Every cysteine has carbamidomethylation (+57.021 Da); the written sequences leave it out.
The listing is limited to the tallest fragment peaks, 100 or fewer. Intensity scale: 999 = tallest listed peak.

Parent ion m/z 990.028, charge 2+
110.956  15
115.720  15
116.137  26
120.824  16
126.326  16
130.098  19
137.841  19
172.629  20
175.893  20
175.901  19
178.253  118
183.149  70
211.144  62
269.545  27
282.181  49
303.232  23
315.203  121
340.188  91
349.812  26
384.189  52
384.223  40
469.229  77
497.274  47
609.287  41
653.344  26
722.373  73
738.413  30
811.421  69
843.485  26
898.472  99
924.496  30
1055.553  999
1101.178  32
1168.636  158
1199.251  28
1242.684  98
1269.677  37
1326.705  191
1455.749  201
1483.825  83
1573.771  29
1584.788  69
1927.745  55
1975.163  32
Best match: IAPLEEGTLPFNLAEAQR(+10.01)
Certainty: near certain, 98%
Formula: C82[13C]6H141N19[15N]4O28 | Backbone bonds with an ion: 9 of 17 | Source protein: Electrogenic aspartate/glutamate antiporter SLC25A13, mitochondrial (SLC25A13, Q9UJS0) | Position in protein: 293-310 | Protein's organism: Homo sapiens | Neutral mass: 1978.041 Da
Peak annotations: 384.223 [y_3+], 1055.553 [y_9+], 1269.677 [y_11+], 1326.705 [y_12+], 1455.749 [y_13+], 1584.788 [y_14+], 282.181 [b_3+], 653.344 [b_6+], 811.421 [b_8+], 924.496 [b_9+], 1168.636 [b_11+], 183.149 [internal-PL-CO], 211.144 [internal-PL], 340.188 [internal-PLE], 469.229 [internal-PLEE]

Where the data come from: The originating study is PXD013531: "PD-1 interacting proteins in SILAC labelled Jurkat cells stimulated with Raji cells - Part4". Sample species: Homo sapiens. Sample conditions: strain: Jurkat T cells with heavy-labelled Raji B cells; material: PD-1-OST affinity-purified complexes from cell lysate; extract: Strep-Tactin affinity purification. The protease here was trypsin. MS/MS acquired on Orbitrap Fusion Lumos. Fragment peaks have been charge-reduced to 1+ wherever their charge could be determined.